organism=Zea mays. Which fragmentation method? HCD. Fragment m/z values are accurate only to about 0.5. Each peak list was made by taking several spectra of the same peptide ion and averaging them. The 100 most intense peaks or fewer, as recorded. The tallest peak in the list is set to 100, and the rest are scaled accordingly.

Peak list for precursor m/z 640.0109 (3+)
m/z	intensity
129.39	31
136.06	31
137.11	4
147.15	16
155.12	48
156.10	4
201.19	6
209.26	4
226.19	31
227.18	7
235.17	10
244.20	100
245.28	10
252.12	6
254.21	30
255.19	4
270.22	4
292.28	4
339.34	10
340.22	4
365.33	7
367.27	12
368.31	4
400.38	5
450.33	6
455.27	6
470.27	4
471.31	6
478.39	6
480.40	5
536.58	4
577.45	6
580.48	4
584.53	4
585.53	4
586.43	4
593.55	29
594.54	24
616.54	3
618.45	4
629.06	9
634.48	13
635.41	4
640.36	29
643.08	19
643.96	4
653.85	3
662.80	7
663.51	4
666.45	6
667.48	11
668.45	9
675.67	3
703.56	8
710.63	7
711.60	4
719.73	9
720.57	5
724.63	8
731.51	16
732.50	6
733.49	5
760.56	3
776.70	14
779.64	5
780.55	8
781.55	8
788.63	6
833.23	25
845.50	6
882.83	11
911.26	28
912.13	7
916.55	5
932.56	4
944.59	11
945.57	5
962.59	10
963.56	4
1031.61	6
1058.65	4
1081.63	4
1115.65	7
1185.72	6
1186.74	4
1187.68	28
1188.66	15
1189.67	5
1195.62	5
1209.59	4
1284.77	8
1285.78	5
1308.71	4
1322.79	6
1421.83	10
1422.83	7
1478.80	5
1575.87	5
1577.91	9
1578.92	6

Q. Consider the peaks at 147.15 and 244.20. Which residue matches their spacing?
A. Observed difference: 97.05. Matching residue: proline (P). Residue mass: 97.05.

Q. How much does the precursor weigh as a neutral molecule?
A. 1917.011 Da, found by subtracting 1.00728 from the m/z and multiplying the difference by 3.

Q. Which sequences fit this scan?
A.
- PGVIINHPQGGDVYAGVPK (0.99)

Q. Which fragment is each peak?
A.
147.15  y(1)
244.20  y(2)
400.38  y(4)
471.31  y(5)
962.59  y(10)
1187.68  y(12)
719.73  y(14) 2+
776.70  y(15) 2+
833.23  y(16) 2+
882.83  y(17) 2+
911.26  y(18) 2+
155.12  b(2)
254.21  b(3)
367.27  b(4)
480.40  b(5)
731.51  b(7)
1185.72  b(12)
593.55  b(12) 2+
1284.77  b(13)
643.08  b(13) 2+
724.63  b(14) 2+
1575.87  b(16)
788.63  b(16) 2+
944.59  y(10)-H2O
1421.83  y(14)-NH3
577.45  b(6)-NH3
339.34  a(4)
703.56  a(7)
226.19  a(3) or y(2)-H2O
136.06  Y immonium
368.31  b(4) isotope
732.50  b(7) isotope
963.56  y(10) isotope
1186.74  b(12) isotope
1188.66  y(12) isotope
1285.78  b(13) isotope
1422.83  y(14)-NH3 isotope

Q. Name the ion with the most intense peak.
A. The peak at m/z 244.20 belongs to y(2), i.e. the last 2 residues (PK), charge 1+.

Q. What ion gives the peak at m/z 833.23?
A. m/z 833.23 is identified as y(16) 2+, representing the last 16 residues (IINHPQGGDVYAGVPK), charge 2+.